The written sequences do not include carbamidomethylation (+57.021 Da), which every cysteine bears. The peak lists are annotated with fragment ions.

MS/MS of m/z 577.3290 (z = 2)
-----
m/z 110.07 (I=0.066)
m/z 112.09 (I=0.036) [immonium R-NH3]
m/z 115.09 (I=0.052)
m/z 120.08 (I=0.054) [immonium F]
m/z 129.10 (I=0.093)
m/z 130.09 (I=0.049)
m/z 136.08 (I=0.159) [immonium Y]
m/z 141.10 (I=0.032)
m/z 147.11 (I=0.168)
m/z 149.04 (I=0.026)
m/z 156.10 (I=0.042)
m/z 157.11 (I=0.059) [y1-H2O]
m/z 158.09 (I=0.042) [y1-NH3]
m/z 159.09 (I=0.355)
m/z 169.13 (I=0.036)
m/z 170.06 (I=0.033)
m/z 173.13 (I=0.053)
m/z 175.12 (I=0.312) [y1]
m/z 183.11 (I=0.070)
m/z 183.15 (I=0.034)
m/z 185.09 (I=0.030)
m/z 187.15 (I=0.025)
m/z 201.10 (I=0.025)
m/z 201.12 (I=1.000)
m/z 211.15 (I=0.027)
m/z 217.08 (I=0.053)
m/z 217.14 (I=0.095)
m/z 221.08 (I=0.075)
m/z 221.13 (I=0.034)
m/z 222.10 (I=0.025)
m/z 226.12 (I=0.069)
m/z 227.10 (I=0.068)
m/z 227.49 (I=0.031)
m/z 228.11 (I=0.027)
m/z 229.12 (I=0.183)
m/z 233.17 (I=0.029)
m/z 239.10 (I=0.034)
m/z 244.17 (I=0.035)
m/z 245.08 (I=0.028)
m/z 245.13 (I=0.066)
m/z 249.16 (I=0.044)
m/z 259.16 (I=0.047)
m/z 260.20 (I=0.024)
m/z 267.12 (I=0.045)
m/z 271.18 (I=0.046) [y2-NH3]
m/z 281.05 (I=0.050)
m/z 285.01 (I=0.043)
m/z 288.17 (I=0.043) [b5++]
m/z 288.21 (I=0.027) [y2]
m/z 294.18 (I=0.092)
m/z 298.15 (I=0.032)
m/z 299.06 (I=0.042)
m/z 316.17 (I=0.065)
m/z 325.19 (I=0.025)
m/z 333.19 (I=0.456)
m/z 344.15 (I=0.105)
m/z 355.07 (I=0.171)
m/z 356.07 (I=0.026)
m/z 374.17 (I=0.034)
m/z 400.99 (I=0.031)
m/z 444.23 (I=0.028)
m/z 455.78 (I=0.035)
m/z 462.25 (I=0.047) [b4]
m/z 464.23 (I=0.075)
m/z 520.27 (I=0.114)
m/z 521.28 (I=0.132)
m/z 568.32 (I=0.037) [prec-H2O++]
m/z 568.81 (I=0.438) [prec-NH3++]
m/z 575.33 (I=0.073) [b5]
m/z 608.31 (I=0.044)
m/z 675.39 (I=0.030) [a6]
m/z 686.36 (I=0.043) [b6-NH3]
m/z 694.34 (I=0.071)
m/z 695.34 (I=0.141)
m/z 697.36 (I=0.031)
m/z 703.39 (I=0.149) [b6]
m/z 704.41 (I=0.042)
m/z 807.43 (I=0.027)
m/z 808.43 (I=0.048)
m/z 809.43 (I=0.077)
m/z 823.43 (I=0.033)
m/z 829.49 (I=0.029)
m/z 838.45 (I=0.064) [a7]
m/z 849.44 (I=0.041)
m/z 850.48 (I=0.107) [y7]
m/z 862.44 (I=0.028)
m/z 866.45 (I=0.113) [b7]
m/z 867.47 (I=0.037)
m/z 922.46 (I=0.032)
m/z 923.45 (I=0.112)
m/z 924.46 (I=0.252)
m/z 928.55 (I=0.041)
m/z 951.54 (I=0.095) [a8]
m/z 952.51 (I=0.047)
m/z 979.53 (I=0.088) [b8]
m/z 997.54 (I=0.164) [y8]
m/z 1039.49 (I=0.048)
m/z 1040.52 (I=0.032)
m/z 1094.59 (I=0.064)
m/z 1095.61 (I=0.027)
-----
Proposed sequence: RFSALQYLR (confidence 0.99)
Molecular formula: C53H84N16O13 | Mass error: +2.7 ppm | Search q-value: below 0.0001 | Protein: Lumican (LUM, Q05443) | Stretches of unproven order: S3-A4
Looks chimeric with: DIDISSPEFK [z=2] - y1 147.11, b2 229.12, y2 294.18, b3 344.15, y4 520.27, y6 694.34, y7 807.43

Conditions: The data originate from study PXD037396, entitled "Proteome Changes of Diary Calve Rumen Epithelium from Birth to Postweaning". The origin of the sample is Bos taurus. Recorded for this sample: strain: Holstein; material: rumen epithelium. Proteins were subjected to digestion with trypsin. The peptide ions were fragmented by HCD; the mass spectrometer was Q Exactive HF.